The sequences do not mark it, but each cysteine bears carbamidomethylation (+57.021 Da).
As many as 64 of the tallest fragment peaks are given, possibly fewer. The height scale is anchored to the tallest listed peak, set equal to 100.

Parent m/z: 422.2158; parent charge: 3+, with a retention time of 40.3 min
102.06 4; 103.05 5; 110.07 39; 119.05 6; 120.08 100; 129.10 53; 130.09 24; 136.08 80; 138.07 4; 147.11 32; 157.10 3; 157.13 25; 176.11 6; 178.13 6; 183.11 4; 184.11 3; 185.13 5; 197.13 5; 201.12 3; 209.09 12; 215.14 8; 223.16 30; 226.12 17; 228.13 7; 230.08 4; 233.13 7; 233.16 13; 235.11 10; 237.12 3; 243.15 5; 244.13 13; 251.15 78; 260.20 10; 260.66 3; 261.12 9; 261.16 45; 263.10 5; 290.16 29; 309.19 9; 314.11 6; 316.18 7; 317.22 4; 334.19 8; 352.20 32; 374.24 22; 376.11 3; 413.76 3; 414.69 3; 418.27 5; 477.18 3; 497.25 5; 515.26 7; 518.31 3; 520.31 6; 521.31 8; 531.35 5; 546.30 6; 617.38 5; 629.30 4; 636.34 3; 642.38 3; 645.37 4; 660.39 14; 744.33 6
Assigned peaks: y1 +K 147.11 | y2 +N 261.16 | y3 +I 374.24 | y4 +F 521.31 | y5 +D 636.34 | b2 +HL 251.15 | b3 +T 352.20 | b4 +Y 515.26 | b5 +N 629.30 | b6 +D 744.33 | y1-H2O 129.10 | y1-NH3 130.09 | y2-H2O 243.15 | y2-NH3 244.13 | b3-H2O 334.19 | b4-H2O 497.25 | a2 223.16 | int(LT-H2O) 197.13 | int(LT) 215.14 | int(IN) 228.13 | int(ND) 230.08 | int(DF-CO) 235.11 | int(DF) 263.10 | imm H 110.07 | imm F 120.08 | imm Y 136.08
Best hit: HLTYNDFINK (prob. 99%)
Modifications: none | Formula: C58H85N15O17 | Theoretical neutral mass: 1263.6248 Da | From protein: DNA topoisomerase 2-beta (Top2b, Q64511) | Protein positions: 701-710 | Species: Mus musculus | Precursor neutral mass: 1263.626 Da | Order taken from the database: H1-L2
Likely also present: ALELTGLK (2+, m/z 422.76): b2 185.13 | y2 260.20 | y3 317.22 | y4 418.27 | y5 531.35 | y6 660.39

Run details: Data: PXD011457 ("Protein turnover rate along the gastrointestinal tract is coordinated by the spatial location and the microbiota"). The analysed material came from Mus musculus. The sample: fraction: SAX fraction pH 3. The proteins underwent trypsin digestion. Ions fragmented via HCD.